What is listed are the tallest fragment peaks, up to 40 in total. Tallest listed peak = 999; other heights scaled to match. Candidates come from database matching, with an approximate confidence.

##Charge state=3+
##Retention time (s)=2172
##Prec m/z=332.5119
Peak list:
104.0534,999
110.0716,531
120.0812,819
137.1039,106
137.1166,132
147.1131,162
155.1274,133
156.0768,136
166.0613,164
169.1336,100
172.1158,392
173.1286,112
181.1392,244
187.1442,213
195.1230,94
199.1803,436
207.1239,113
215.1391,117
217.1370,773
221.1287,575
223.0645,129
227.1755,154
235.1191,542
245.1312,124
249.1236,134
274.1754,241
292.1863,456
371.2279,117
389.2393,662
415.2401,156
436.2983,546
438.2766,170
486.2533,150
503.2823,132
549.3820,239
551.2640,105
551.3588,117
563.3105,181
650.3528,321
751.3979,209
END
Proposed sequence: MLTFNPHK[+8.0142]
Confidence: secure
Mods: a heavy SILAC label on K8
Molecular formula: C39[13C]6H70N10[15N]2O11S
Calculated monoisotopic mass: 994.5150 Da
Precursor error: -1.1 ppm
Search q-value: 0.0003
Precursor neutral mass: 994.514 Da
Stretches of unproven order: M1-L2
Labelled peaks:
155.1274	y1
292.1863	y2
389.2393	y3
195.1230	y3^2+
503.2823	y4
650.3528	y5
751.3979	y6
245.1312	b2
137.1166	y1-H2O
274.1754	y2-H2O
371.2279	y3-H2O
486.2533	y4-NH3
217.1370	a2
187.1442	int(LT-CO)
207.1239	int(PH-CO)
215.1391	int(LT)
221.1287	int(TF-CO)
235.1191	int(PH)
249.1236	int(TF)
104.0534	imm. M
110.0716	imm. H
120.0812	imm. F

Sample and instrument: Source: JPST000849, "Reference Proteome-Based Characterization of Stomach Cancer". The sample is from Homo sapiens. Digested with trypsin. Recorded with HCD fragmentation (instrument: Q Exactive).